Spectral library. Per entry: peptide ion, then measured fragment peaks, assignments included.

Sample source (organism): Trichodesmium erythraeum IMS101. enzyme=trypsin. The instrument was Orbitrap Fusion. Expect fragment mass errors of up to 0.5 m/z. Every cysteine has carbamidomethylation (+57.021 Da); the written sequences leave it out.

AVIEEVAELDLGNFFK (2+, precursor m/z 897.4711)
136.0 0.30
143.1 0.36 = a2+
147.1 0.19 = y1+
157.1 0.32
171.1 0.57 = b2+
185.1 0.18
197.1 0.19
201.1 0.40
215.1 0.28
227.2 0.21
228.1 0.17
229.1 0.23
239.0 0.17
243.2 0.67
253.1 0.22
259.1 0.28
272.1 0.26
284.1 0.29 = b3+
285.2 0.21
294.2 0.29 = y2+
300.2 0.30
319.2 0.22
324.2 0.20
326.1 0.19
327.2 0.22
330.1 0.50
331.1 0.17
340.2 0.41
341.2 0.23
346.2 0.20
358.2 0.30
370.2 0.24
371.2 0.23
372.1 0.61
373.1 0.25
383.1 0.17
384.2 0.21
385.2 0.21
395.1 0.17 = b4-H2O+
398.3 0.17
400.2 0.23
411.1 0.40
413.2 0.55 = b4+
421.2 0.18
429.2 0.43
432.2 0.28
441.2 0.34 = y3+
443.2 0.22
464.2 0.18
471.2 0.31
472.2 0.20
482.2 0.22
497.3 0.29
509.3 0.19
510.2 0.21
514.3 0.17 = a5+
528.2 0.26
542.2 0.38 = b5+
543.3 0.22
547.3 0.24
552.2 0.19
555.3 0.43 = y4+
556.2 0.22
571.3 0.23
583.2 0.17
595.2 0.32
612.3 0.85 = y5+
613.3 0.32 = y5+ isotope
615.2 0.18
619.3 0.20
641.2 0.17 = b6+
642.2 0.17
698.3 0.22
704.7 0.17
708.3 0.18 = y6-NH3+
713.3 0.21
725.4 0.80 = y6+
726.4 0.20 = y6+ isotope
728.5 0.20
770.5 0.25
771.4 0.18
786.2 0.18
799.3 0.20
808.4 0.23
815.3 0.21
823.5 0.29
840.4 0.80 = y7+
841.4 0.24
860.5 0.18
870.4 0.20
921.5 0.33
953.4 0.35 = y8+
1046.4 0.18
1082.5 0.47 = y9+
1083.4 0.28 = y9+ isotope
1136.4 0.25
1153.5 1.00 = y10+
1154.6 0.50 = y10+ isotope
1252.5 0.21 = y11+
1381.6 0.28 = y12+
Match probability: 99%